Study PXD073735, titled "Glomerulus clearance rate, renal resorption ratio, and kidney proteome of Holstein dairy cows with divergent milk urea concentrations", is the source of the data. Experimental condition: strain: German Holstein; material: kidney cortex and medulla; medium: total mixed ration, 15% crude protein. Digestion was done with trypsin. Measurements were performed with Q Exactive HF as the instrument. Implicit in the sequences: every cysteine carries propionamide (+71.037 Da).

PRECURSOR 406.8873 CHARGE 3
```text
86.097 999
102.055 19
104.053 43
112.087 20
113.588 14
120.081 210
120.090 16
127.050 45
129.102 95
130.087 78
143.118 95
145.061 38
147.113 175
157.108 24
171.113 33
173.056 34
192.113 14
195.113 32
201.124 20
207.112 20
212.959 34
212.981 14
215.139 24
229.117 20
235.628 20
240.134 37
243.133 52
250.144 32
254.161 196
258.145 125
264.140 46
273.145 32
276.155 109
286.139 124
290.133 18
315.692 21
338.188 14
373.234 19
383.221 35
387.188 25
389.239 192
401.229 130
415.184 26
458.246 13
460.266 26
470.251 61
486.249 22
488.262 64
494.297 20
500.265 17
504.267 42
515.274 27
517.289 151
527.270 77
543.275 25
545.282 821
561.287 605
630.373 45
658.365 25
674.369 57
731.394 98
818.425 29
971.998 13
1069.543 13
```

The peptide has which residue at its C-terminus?
Lysine, K.

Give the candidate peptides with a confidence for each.
1. RPFSGLGDLEK (99%)

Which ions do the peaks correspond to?
147.113,y1 +K
276.155,y2 +E
389.239,y3 +L
504.267,y4 +D
561.287,y5 +G
674.369,y6 +L
731.394,y7 +G
818.425,y8 +S
254.161,b2 +RP
401.229,b3 +F
488.262,b4 +S
545.282,b5 +G
273.145,b5++
658.365,b6 +L
129.102,y1-H2O
130.087,y1-NH3
258.145,y2-H2O
543.275,y5-H2O
383.221,b3-H2O
192.113,b3-H2O++
470.251,b4-H2O
235.628,b4-H2O++
527.270,b5-H2O
264.140,b5-H2O++
373.234,a3
460.266,a4
517.289,a5
630.373,a6
127.050,int(SG-H2O)
143.118,int(GL-CO)
145.061,int(SG)
171.113,int(GL)
173.056,int(GD)
201.124,int(DL-CO)
215.139,int(LE-CO)
229.117,int(DL)
243.133,int(LE)
286.139,int(LGD)
415.184,int(GDLE)
86.097,imm(L/I)
102.055,imm(E)
112.087,imm(R-NH3)
120.081,imm(F)